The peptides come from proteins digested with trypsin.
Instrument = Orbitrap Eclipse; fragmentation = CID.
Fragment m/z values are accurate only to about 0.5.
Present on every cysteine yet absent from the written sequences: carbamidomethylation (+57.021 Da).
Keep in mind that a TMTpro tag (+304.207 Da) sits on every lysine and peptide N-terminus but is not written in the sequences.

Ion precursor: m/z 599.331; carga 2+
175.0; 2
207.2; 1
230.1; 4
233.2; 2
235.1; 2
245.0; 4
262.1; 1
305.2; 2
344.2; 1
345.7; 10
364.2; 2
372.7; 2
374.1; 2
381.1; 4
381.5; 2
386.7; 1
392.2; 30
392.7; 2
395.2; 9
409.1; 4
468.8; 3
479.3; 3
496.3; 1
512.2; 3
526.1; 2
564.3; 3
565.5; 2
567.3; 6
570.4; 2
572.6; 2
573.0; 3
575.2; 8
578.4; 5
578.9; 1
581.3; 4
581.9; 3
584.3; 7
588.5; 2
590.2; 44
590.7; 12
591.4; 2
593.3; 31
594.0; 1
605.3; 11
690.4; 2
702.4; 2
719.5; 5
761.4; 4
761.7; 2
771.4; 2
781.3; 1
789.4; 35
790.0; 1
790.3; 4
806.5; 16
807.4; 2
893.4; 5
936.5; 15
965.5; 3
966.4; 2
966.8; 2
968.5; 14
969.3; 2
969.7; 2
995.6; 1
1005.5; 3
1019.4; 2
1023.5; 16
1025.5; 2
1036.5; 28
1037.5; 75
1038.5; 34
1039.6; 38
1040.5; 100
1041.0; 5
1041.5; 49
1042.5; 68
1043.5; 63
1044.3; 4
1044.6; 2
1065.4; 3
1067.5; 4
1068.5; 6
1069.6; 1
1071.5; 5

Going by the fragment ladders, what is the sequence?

Charge 2+ and m/z 599.331 put the neutral mass of the precursor at 1196.647 Da.

y series, reading in from the C-terminus, initial value water plus a proton (19.018):
y1 175.0: +156.0 = R
y2 262.1: +87.1 = S
y3 409.1: +147.0 = F
y5 605.3: +196.2 = perhaps P + V (order unknown)
y6 719.5: +114.2 = N
y7 806.5: +87.0 = S
The last y ion falls 391.2 short of MH+, which corresponds to S with the terminal +304.21

b ladder (N-terminus first), start = proton (1.007):
b1 392.2: +391.2 = S with the terminal +304.21
b2 479.3: +87.1 = S
b3 593.3: +114.0 = N
b4 690.4: +97.1 = P
b5 789.4: +99.0 = V
b6 936.5: +147.1 = F
b7 1023.5: +87.0 = S
(MH+ - H2O) less the final b ion: 156.1 = R

Record: peptide SSNPVFSR, matched; mass 1196.647 Da, calculated.

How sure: high
Matched peaks:
590.2 parent-H2O 2+
789.4 b5
593.3 b3
392.2 b1
1023.5 b7
806.5 y7
936.5 b6
605.3 y5
719.5 y6
409.1 y3
1005.5 b7-H2O
479.3 b2
807.4 y7 M+1
175.0 y1
690.4 b4
262.1 y2